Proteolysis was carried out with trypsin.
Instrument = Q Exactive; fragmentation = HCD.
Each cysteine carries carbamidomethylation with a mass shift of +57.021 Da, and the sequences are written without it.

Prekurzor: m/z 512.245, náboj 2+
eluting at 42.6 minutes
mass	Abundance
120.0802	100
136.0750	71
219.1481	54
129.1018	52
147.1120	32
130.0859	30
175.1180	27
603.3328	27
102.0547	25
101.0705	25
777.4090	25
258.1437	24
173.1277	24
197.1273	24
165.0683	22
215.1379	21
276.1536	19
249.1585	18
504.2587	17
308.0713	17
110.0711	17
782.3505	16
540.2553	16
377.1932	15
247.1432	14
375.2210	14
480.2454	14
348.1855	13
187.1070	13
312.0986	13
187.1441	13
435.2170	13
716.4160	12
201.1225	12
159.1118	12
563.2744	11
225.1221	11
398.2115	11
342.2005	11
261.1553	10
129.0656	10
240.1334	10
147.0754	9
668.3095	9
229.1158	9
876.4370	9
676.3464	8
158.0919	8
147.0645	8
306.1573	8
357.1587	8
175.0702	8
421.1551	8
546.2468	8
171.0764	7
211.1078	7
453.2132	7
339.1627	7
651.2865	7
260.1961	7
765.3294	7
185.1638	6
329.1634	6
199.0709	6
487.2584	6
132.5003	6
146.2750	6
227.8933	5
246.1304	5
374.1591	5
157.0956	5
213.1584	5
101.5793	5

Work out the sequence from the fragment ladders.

A neutral mass of 1022.475 Da follows from the precursor at m/z 512.245 with charge 2+.

The y ladder begins at 19.018 (water plus a proton) and is read from the C-terminus:
y1 147.1120: +128.0942 = K
y2 276.1536: +129.0416 = E
y3 375.2210: +99.0674 = V
y4 504.2587: +129.0377 = E
y5 603.3328: +99.0741 = V
y6 716.4160: +113.0832 = L/I
y7 876.4370: +160.0210 = C(+57.02)
Between the last y ion and the whole peptide (MH+): 147.05 = M(+15.99)

Series: b; read from: N-terminus; start: a proton (1.007):
b2 308.0713: +307.0640 = tentatively C(+57.02) + M(+15.99), order unknown
b3 421.1551: +113.0838 = L/I

matched_peptide = M(+15.99)CLVEVEK; calculated_mass = 1022.478 Da. The masses do not tell L from I, so that choice is not read from the ladders.

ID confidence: 99%
Fragment assignments: 129.10 y1-H2O+; 147.11 y1+; 130.09 y1-NH3+; 603.33 y5+; 102.05 E immonium; 258.14 y2-H2O+; 276.15 y2+; 504.26 y4+; 308.07 b2+; 375.22 y3+; 480.25 parent-CH4SO++; 716.42 y6+; 876.44 y7+; 357.16 b3-CH4SO+; 421.16 b3+